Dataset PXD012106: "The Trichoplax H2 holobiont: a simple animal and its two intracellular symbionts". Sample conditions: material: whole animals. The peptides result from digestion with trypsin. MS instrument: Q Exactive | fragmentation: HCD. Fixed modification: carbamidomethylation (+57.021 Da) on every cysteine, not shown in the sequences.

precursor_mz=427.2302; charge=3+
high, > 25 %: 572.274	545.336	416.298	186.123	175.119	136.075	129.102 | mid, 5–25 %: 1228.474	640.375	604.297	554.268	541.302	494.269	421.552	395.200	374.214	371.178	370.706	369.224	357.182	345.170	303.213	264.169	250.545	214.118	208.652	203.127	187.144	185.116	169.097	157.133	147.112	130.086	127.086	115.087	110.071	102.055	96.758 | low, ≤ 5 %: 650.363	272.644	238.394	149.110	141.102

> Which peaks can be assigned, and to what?
y1 +R (175.12) | y2 +K (303.21) | y3 +I (416.30) | y3 2+ (208.65) | y4 +E (545.34) | b3 +ARE (357.18) | b5 +QS (572.27) | y4-H2O 2+ (264.17) | b5-H2O (554.27) | prec-NH3 3+ (421.55) | immonium E (102.06) | immonium Y (136.08)

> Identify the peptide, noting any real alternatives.
AREQSYEIKR 99%

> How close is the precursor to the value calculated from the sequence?
The m/z should be 427.2300 in theory, so the error is +0.6 ppm.